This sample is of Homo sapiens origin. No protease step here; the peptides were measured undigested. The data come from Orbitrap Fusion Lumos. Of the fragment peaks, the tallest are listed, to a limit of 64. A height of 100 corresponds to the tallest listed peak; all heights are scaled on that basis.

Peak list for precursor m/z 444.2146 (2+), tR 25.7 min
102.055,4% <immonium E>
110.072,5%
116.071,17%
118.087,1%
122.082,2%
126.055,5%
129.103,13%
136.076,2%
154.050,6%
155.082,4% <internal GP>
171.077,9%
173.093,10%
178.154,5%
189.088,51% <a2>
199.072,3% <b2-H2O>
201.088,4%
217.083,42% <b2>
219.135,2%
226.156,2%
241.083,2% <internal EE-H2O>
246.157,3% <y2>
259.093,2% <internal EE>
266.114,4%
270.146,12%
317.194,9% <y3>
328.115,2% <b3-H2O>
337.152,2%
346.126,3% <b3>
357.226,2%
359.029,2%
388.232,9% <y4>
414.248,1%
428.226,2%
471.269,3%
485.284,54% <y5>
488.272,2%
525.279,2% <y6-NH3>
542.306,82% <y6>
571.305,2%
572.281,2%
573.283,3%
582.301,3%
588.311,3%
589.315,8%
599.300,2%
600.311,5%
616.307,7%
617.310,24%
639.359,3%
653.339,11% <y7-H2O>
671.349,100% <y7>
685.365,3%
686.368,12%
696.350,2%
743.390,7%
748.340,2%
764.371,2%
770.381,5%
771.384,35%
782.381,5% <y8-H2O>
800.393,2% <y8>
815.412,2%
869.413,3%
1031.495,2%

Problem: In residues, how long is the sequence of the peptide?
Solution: 9 residues.

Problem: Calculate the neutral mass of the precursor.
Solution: 886.415 Da = 2 × (m/z − 1.00728).

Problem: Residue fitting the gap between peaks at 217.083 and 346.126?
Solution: Subtraction gives 129.043, which matches the residue mass of glutamate (E) (129.043).

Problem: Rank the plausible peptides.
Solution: SEEGPAARA - secure, 99%
Probably co-isolated: AEARSTPGP (2+), giving y1 116.071, y2 173.093, b2 201.088, y3 270.146, b4 428.226, b6 616.307, y7 685.365, b8 770.381